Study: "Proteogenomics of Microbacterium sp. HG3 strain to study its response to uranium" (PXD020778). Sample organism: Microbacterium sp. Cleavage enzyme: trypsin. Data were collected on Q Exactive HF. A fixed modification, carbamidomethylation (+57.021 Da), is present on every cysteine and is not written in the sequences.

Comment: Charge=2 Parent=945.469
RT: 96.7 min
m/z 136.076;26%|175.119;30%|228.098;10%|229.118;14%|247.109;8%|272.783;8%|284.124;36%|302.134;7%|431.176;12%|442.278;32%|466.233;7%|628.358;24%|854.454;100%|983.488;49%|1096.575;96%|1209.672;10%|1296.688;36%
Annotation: 175.119 -> y1 +R, 442.278 -> y4 +PAV, 628.358 -> y5 +W, 854.454 -> y7 +PE, 983.488 -> y8 +E, 1096.575 -> y9 +I, 1209.672 -> y10 +I, 1296.688 -> y11 +S, 302.134 -> b3 +DSV, 431.176 -> b4 +E, 284.124 -> b3-H2O, 229.118 -> int VE, 136.076 -> Y immonium
Peptide: DSVEYSIIEPEWPAVR
Match probability: 0.99
PTMs: none | Calculated monoisotopic mass: 1888.9207 Da | Intensity explained: 93% | Measured neutral mass: 1888.923 Da | Residues whose order the peaks leave open: D1-V3, P10-E11, P13-V15